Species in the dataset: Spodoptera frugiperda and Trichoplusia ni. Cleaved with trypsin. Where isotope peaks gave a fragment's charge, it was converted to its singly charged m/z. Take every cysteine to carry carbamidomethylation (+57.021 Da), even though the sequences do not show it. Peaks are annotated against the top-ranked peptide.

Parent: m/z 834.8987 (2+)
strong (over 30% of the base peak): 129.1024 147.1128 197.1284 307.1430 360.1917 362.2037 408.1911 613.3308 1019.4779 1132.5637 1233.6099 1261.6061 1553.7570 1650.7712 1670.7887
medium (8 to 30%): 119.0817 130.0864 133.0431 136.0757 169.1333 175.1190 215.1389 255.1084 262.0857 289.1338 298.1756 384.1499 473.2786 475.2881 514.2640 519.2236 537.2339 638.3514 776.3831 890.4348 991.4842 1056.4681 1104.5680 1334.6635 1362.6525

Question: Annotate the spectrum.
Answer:
- y1 +K, 147.1128
- y2 +C, 307.1430
- y3 +T, 408.1911
- y4 +E, 537.2339
- y8, 1056.4681
- y12, 1553.7570
- b4, 514.2640
- b5 +V, 613.3308
- b7 +YN, 890.4348
- b8 +E, 1019.4779
- b9 +L, 1132.5637
- b10 +E, 1261.6061
- b11 +T, 1362.6525
- y1-H2O, 129.1024
- y1-NH3, 130.0864
- y2-H2O, 289.1338
- y4-H2O, 519.2236
- b2-NH3, 255.1084
- b3-NH3, 384.1499
- a8, 991.4842
- a9, 1104.5680
- a10, 1233.6099
- a11, 1334.6635
- internal-TC, 262.0857
- imm C(cam), 133.0431
- imm Y, 136.0757

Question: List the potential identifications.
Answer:
1. DREIVYNELETCK 99%

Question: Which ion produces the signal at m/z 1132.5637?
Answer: For m/z 1132.5637, the assignment is b9: the first 9 residues (DREIVYNEL), charge 1+.